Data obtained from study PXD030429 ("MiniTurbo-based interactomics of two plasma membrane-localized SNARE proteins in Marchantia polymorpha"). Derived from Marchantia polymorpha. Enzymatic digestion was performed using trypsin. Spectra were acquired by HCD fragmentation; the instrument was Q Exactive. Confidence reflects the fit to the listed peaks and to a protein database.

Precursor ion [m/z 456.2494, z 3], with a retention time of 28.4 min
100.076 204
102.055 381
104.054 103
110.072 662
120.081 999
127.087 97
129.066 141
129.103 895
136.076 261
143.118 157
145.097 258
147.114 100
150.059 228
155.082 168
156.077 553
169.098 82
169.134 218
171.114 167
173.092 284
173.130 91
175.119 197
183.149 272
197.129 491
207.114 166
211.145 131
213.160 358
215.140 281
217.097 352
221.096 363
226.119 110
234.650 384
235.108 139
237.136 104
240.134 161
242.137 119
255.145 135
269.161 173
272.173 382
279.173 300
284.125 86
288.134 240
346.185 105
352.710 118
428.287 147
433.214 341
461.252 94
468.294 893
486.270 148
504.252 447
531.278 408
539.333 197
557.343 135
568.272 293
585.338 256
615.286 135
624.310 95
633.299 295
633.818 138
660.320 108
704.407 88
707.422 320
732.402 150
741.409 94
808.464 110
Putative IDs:
1. ATEEKTPAAPVPR (very high)
Modifications: none
Calculated mass: 1365.7252 Da
Intensity explained: 25%
Stretches of unproven order: A1-T2, E3-K5, P7-A8, P10-V11
Ion assignments: imm. E 102.055, a2 145.097, b2-H2O 155.082, b2 173.092, y1 175.119, y4²⁺ 234.650, internal PAA 240.134, y2-NH3 255.145, y2 272.173, b3-H2O 284.125, y4 468.294, y5 539.333, b6 660.320, y7 707.422, y8 808.464
Looks chimeric with: VTREVFEASNGR, 3+, precursor 455.57. Ions: y3 346.185, y4 433.214, b4 486.270, y5 504.252, b5 585.338, y6 633.299, b6 732.402